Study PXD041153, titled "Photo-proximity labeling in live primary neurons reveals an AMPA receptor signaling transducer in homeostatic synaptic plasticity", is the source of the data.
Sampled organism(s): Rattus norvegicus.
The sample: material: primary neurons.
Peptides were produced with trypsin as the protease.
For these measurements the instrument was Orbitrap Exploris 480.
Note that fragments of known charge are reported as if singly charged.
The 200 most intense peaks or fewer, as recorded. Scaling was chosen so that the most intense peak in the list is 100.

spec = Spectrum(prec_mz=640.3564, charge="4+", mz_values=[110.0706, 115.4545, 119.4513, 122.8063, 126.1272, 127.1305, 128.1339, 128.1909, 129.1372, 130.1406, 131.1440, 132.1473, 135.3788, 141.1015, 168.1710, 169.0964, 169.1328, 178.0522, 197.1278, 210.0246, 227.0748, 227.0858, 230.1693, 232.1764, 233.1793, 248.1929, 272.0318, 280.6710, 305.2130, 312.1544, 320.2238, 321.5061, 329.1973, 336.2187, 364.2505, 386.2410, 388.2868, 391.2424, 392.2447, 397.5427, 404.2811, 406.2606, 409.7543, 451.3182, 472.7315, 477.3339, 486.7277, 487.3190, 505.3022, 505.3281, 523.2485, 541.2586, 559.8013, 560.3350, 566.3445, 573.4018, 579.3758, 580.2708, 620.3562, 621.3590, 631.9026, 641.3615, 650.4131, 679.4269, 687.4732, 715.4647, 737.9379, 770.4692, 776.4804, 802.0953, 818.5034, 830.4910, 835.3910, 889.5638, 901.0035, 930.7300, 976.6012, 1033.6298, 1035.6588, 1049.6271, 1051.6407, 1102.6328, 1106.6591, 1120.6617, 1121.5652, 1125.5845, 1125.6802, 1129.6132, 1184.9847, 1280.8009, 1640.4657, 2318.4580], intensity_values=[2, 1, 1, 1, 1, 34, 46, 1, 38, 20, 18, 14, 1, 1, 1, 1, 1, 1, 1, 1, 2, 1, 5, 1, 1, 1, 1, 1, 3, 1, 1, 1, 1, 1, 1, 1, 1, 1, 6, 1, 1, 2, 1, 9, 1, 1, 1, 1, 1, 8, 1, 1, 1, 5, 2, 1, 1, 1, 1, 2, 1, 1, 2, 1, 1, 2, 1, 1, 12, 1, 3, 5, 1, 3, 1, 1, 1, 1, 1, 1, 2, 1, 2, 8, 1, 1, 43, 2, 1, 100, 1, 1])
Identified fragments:
| m/z | ion |
|---|---|
| 451.32 | y1 +K(+304.21) |
| 579.38 | y2 +Q |
| 650.41 | y3 +A |
| 818.50 | y5 +PA |
| 409.75 | y5(2+) |
| 406.26 | b1 +(+304.21)-T |
| 560.34 | b3 +PG |
| 770.47 | b5 +PL |
| 1129.61 | b9 |
| 305.21 | whole tag |
| 126.13 | tag reporter |
| 127.13 | tag reporter |
| 128.13 | tag reporter |
| 129.14 | tag reporter |
| 130.14 | tag reporter |
| 131.14 | tag reporter |
| 132.15 | tag reporter |
Proposed peptide: (+304.21)-TPGPLSSQGAPVDTQPAAQK(+304.21) [probable]
Molecular formula: C99[13C]14H186N26[15N]4O36
Matched intensity: 46%
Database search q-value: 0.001
Protein match: Synaptojanin-1 (Synj1, Q62910)
Species: Rattus norvegicus
Neutral mass: 2557.396 Da
Order taken from the database: P2-G3, P4-L5, S6-G9, A10-Q15, P16-A17